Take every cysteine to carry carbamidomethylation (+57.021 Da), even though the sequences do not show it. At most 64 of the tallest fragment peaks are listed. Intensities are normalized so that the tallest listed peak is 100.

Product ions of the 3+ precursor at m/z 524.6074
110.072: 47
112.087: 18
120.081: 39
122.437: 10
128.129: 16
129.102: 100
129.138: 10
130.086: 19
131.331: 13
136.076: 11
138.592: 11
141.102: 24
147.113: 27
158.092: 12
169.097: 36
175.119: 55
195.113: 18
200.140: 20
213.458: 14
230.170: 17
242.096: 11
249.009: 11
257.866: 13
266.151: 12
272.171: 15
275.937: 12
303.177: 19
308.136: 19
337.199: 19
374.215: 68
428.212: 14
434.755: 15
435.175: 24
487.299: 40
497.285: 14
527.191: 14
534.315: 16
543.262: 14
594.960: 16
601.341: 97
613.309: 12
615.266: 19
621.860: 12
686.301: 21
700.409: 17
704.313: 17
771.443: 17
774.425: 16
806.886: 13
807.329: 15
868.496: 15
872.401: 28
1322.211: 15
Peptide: none found
Observed mass: 1570.800 Da

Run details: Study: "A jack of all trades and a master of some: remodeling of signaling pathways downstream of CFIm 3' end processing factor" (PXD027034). The biological material was derived from Homo sapiens. Sample conditions: material: cultured cells (cell line). Which instrument? Q Exactive HF.